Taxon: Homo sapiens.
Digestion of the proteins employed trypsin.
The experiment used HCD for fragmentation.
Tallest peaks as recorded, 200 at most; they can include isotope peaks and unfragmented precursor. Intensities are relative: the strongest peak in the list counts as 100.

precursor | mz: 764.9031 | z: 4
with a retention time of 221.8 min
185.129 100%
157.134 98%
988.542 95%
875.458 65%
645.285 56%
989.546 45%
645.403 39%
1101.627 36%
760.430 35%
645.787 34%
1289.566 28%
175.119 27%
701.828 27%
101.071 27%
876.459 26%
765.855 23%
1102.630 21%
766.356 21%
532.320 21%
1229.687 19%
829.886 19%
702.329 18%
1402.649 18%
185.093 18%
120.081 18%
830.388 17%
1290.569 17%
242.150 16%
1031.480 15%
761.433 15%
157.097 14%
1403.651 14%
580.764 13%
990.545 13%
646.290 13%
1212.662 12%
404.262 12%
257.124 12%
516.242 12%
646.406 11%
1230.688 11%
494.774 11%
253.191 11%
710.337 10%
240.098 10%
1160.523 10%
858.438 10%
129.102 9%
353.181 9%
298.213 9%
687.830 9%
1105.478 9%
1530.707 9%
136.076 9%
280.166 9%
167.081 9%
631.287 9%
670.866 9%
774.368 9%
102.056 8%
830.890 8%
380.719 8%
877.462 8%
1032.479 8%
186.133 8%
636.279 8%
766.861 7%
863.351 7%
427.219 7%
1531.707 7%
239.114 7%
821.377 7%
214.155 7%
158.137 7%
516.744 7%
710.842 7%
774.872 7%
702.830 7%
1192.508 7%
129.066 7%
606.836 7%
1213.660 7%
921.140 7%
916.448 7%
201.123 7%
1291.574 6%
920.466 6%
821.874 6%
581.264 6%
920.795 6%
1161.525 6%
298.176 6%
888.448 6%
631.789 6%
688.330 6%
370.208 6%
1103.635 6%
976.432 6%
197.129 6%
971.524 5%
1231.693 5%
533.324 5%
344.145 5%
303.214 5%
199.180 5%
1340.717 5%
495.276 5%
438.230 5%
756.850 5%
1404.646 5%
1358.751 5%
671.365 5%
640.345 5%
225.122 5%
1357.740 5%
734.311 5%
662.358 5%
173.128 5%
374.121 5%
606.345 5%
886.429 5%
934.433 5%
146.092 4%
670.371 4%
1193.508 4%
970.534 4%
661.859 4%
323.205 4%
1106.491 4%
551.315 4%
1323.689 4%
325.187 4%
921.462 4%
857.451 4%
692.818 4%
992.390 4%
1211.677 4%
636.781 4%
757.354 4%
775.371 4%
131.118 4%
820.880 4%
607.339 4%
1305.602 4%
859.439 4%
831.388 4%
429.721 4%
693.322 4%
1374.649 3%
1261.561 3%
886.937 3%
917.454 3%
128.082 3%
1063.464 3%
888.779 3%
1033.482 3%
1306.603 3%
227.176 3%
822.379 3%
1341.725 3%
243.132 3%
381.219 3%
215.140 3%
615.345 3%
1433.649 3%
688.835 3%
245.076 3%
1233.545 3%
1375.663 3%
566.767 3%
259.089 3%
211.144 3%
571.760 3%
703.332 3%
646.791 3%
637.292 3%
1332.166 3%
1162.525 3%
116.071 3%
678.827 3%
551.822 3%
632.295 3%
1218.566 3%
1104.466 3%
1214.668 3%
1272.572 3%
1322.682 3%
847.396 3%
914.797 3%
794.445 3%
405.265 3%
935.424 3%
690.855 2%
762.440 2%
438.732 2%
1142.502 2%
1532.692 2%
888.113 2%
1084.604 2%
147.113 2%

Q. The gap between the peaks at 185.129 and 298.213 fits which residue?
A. With a residue mass of 113.084, leucine or isoleucine (L/I) matches the gap of 113.084.

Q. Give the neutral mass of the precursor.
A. Applying (m/z − 1.00728) × 4 yields 3055.583 Da.

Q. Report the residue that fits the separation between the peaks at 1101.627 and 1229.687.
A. The step is 128.060; glutamine (Q) has residue mass 128.059 and matches it.

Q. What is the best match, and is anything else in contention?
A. ALIPSLEGRFEDEELQQILDDIQTKR (99%)

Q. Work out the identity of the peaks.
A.
185.13 → b2
157.13 → a2
988.54 → y8
875.46 → y7
989.55 → y8 isotope
645.40 → y5
1101.63 → y9
760.43 → y6
175.12 → y1
101.07 → Imm-Q
876.46 → y7 isotope
1102.63 → y9 isotope
532.32 → y4
1229.69 → y10
185.09 → PS internal
120.08 → Imm-F
242.15 → LQ internal
761.43 → y6 isotope
157.10 → PS-CO internal
990.55 → y8 2nd isotope
1212.66 → y10-NH3
404.26 → y3
257.12 → QQ internal
646.41 → y5 isotope
1230.69 → y10 isotope
494.77 → y8 2+
858.44 → y7-NH3
298.21 → b3
280.17 → IPS-H2O internal
167.08 → PS-H2O internal
670.87 → y11-NH3 2+
102.06 → Imm-E
380.72 → y6 2+
877.46 → y7 2nd isotope
186.13 → b2 isotope
427.22 → PSLE internal
214.16 → LQ-CO internal
158.14 → a2 isotope
606.84 → y10-NH3 2+
1213.66 → y10-NH3 isotope
201.12 → SL internal
920.47 → y23 3+
920.80 → y23 3+ isotope
298.18 → IPS internal
888.45 → y22 3+ isotope
370.21 → LQQ internal
1103.64 → y9 2nd isotope
971.52 → y8-NH3
1231.69 → y10 2nd isotope
533.32 → y4 isotope
344.15 → LDD internal
303.21 → y2
199.18 → LI-CO internal
1340.72 → y11-NH3
495.28 → y8 2+ isotope
438.23 → y7 2+
1358.75 → y11 isotope
671.37 → y11-NH3 2+ isotope
640.35 → PSLEGR internal
225.12 → LE-H2O internal
1357.74 → y11
173.13 → SL-CO internal
374.12 → EDE internal
606.35 → y10-H2O 2+
670.37 → y11-H2O 2+
970.53 → y8-H2O
323.21 → y5 2+
551.32 → y9 2+
857.45 → y7-H2O
1211.68 → y10-H2O
607.34 → y10-NH3 2+ isotope
859.44 → y7-NH3 isotope
429.72 → y7-NH3 2+
888.78 → y22 3+ 2nd isotope
227.18 → LI internal
1341.73 → y11-NH3 isotope
243.13 → LE internal
381.22 → y6 2+ isotope
215.14 → LE-CO internal
615.35 → y10 2+
245.08 → ED internal
211.14 → IP internal
551.82 → y9 2+ isotope
1214.67 → y10-NH3 2nd isotope
405.27 → y3 isotope
762.44 → y6 2nd isotope
438.73 → y7 2+ isotope
888.11 → y22 3+